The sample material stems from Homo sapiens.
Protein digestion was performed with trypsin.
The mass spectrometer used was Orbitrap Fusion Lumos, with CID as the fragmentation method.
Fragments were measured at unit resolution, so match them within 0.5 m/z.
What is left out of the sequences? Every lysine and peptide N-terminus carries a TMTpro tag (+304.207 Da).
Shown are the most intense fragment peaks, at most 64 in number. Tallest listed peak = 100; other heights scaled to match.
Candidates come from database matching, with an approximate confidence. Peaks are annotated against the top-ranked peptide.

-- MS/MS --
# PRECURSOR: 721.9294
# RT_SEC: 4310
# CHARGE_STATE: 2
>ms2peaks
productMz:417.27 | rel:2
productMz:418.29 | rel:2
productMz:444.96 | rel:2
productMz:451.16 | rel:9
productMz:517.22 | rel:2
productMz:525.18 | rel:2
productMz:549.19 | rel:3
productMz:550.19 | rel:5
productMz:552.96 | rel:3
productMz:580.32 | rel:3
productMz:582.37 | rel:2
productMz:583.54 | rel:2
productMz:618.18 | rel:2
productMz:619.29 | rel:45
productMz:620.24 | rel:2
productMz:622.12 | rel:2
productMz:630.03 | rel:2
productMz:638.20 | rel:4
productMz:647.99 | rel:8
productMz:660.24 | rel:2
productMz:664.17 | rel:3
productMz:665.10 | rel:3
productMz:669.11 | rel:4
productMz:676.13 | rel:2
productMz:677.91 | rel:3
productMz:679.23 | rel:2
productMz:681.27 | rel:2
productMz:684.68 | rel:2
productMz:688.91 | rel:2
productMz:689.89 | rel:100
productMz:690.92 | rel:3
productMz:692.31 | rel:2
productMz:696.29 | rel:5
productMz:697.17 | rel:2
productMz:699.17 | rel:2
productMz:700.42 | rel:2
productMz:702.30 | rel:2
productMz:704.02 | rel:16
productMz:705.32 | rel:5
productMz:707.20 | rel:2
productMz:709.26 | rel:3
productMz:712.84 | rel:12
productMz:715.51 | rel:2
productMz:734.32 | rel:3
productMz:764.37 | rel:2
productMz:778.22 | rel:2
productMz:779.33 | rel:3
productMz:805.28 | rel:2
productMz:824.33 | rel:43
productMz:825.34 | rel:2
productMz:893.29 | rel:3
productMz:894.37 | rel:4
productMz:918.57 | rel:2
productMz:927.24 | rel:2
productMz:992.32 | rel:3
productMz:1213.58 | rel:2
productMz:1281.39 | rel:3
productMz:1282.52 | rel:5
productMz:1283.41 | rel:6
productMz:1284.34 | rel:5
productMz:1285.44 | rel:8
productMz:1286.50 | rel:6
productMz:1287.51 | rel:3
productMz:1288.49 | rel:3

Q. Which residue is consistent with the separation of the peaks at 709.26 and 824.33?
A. Taking the difference yields 115.07, in agreement with aspartate (D), residue mass 115.03.

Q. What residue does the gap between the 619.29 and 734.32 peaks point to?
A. gap=115.03; residue=aspartate (D); residue mass=115.03

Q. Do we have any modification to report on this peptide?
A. None to report.

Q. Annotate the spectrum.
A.
y1	451.16
y3	619.29
y4	734.32
b2	525.18
b3	638.20
b4	709.26
b5	824.33
b7	992.32
precursor-H2O^2	712.84
b5 iso1	825.34

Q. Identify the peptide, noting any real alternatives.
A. GYLADPAK
Confidence in the match: good, 95%
Lower-ranked matches: nothing close

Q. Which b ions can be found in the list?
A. b2, b3, b4, b5 and b7.

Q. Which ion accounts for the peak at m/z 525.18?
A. For m/z 525.18, the assignment is b2: the first 2 residues (GY), charge 1+.